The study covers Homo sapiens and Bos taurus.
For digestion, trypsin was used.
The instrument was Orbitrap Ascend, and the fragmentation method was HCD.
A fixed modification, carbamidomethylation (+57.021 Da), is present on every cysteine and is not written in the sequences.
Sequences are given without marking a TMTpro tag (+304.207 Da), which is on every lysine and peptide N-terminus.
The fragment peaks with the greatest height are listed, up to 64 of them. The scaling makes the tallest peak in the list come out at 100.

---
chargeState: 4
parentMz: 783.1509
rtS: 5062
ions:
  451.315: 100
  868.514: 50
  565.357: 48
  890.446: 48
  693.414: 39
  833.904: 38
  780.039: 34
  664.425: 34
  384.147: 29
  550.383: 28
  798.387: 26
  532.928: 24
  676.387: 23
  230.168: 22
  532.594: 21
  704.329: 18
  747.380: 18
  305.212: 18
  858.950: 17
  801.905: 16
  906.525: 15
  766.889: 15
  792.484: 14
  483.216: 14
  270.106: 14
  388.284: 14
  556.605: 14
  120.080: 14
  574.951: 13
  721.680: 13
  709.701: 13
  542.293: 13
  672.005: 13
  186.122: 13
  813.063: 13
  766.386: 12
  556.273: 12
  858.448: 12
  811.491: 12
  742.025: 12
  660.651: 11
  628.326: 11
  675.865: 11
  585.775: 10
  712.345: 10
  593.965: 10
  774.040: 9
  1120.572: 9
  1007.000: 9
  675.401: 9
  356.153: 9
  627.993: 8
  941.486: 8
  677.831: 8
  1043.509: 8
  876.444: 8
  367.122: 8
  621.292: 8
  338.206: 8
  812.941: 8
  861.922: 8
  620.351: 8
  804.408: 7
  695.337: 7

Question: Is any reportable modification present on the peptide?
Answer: Yes. Mods: phosphorylation on S4.

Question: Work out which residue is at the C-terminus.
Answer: Lysine, written K.

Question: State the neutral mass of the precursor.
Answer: From (m/z − 1.00728) × 4 we get 3128.574 Da.

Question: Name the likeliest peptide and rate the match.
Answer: GRMS[Phospho]MKEVDEQMLNVQNK
Match confidence: 99%

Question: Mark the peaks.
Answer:
ion	m/z
cleaved tag	305.212
y1	451.315
y2	565.357
b9 3+	574.951
b11 3+	660.651
y3-H2O	675.401
y3-NH3	676.387
y3	693.414
b12 3+	704.329
b13 3+	742.025
b14 3+	780.039
y4	792.484
b8 2+	804.408
b9-H3PO4 2+	812.941
b15 3+	813.063
b9 2+	861.922
y5	906.525
b11-H3PO4 2+	941.486
b12-H3PO4 2+	1007.000
b14-H3PO4 2+	1120.572

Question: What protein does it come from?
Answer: Tubulin beta-4B chain (TUBB4B, P68371, Homo sapiens), residues 319 to 336 (not unique: other genes encoding it, 5).

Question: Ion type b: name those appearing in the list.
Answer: b8, b9, b11, b12, b13, b14 and b15.